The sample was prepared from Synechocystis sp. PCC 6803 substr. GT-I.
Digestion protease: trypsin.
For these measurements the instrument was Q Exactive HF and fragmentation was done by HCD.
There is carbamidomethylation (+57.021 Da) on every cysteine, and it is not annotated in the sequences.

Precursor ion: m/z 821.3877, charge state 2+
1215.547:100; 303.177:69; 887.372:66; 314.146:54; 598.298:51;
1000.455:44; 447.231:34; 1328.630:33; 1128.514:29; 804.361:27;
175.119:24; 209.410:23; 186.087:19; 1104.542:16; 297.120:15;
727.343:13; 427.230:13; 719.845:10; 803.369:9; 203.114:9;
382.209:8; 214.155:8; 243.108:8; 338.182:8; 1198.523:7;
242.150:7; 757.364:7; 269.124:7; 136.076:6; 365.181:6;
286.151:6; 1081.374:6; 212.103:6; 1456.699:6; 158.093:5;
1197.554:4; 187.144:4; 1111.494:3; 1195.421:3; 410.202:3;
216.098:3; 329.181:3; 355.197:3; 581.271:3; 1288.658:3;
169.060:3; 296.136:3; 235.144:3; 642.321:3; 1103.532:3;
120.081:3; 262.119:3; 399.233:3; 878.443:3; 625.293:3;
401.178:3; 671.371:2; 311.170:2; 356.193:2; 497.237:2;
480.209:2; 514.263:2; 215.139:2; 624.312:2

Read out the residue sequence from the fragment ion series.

The precursor is at m/z 821.3877, its charge is 2+, and its neutral mass is 1640.761 Da.

y series, C-terminal residue first, counted from water plus a proton (19.018):
y1 175.119: +156.101 = R
y2 338.182: +163.063 = Y
y4 598.298: +260.116 = a gap consistent with L/I + M(+15.99), or P + Y
y5 727.343: +129.045 = E
y6 887.372: +160.029 = C(+57.02)
y7 1000.455: +113.083 = L/I
y8 1128.514: +128.059 = Q
y9 1215.547: +87.033 = S
y10 1328.630: +113.083 = L/I
y11 1456.699: +128.069 = Q
The last y ion falls 185.07 short of MH+, which corresponds to a gap consistent with A + N, or G + Q

With a proton (1.007) as the starting point, the b ladder from the N-terminus reads:
b2 186.087: +185.080 = a gap consistent with A + N, or G + Q
b3 314.146: +128.059 = Q
b4 427.230: +113.084 = L/I
b5 514.263: +87.033 = S
b6 642.321: +128.058 = Q

Sequence with mass gaps: (185.080 Da)QLSQLCE(260.116 Da)YR. L = Leu or Ile.

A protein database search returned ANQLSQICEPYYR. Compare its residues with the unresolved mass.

185.080 Da is AN, whose residues add up to 185.080.
260.116 Da is PY, whose residues add up to 260.116.
The peptide's calculated mass is 1640.762 Da.

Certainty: very high
Fragment matches: 1215.547 is y9+, 887.372 is y6+, 314.146 is b3+, 598.298 is y4+, 1000.455 is y7+, 1328.630 is y10+, 1128.514 is y8+, 175.119 is y1+, 186.087 is b2+, 297.120 is b3-NH3+, 727.343 is y5+, 427.230 is b4+, 719.845 is y11-H2O++, 214.155 is int(QL-CO), 243.108 is int(NQ), 338.182 is y2+, 1198.523 is y9-NH3+, 242.150 is int(QL), 136.076 is Y immonium, 286.151 is a3+, 1456.699 is y11+, 158.093 is a2+, 1111.494 is y8-NH3+, 410.202 is b4-NH3+, 216.098 is int(SQ), 329.181 is int(QLS), 581.271 is y4-NH3+, 169.060 is b2-NH3+, 296.136 is b3-H2O+, 642.321 is b6+, 399.233 is a4+, 625.293 is b6-NH3+, 311.170 is int(QLS-H2O), 356.193 is int(NQL), 497.237 is b5-NH3+, 514.263 is b5+, 624.312 is b6-H2O+